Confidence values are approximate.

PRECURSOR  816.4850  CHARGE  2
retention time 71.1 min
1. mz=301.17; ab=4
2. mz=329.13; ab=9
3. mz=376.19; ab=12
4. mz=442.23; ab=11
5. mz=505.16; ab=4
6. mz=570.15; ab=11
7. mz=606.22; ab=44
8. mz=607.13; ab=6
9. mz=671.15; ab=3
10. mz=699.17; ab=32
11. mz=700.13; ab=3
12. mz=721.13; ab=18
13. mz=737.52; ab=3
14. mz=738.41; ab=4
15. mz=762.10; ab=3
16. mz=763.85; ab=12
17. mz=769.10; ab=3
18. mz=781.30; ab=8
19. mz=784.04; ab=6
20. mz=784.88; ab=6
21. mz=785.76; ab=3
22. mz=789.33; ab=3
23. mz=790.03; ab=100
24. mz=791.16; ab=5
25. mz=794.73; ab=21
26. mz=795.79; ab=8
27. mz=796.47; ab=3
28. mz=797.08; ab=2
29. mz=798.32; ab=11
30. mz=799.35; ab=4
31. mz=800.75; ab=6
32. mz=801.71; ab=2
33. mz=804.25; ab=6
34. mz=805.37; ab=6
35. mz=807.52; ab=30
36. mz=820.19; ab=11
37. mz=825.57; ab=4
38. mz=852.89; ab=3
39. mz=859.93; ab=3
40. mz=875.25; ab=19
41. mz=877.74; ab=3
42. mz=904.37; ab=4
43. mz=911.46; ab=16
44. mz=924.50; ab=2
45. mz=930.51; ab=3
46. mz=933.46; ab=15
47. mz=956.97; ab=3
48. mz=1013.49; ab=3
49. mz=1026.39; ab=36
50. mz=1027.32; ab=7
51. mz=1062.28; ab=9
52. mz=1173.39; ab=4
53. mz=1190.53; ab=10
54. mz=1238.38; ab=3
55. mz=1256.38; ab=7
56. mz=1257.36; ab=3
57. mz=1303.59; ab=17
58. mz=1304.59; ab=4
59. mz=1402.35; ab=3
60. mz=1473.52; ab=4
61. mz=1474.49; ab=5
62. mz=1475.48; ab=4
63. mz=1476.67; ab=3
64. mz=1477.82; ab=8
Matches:
#1 [+229.1629]-VIQELVDTEK[+229.1629] (very strong, 99%)
Modifications: a TMT 6/10/11-plex tag on the N-terminus and a TMT 6/10/11-plex tag on K10; Elemental formula: C67[13C]8H128N14[15N]2O23; Theoretical neutral mass: 1630.9547 Da; Error: +0.4 ppm; Species: Mus musculus; Precursor neutral mass: 1630.955 Da
Identified fragments: 301.17 a1; 329.13 b1; 376.19 y1; 442.23 b2; 505.16 y2; 570.15 b3; 606.22 y3; 607.13 y3 M+1; 671.15 a4; 699.17 b4; 700.13 b4 M+1; 721.13 y4; 807.52 prec-H2O²⁺; 820.19 y5; 911.46 b6; 933.46 y6; 1026.39 b7; 1027.32 b7 M+1; 1062.28 y7; 1173.39 y8-NH3; 1190.53 y8; 1256.38 b9; 1257.36 b9 M+1; 1303.59 y9; 1304.59 y9 M+1

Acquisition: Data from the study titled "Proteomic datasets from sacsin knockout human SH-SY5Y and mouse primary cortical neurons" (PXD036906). The sample analysed here came from Mus musculus. The sample was digested using trypsin. The spectra were recorded with CID fragmentation. Fragment m/z values are accurate only to about 0.5.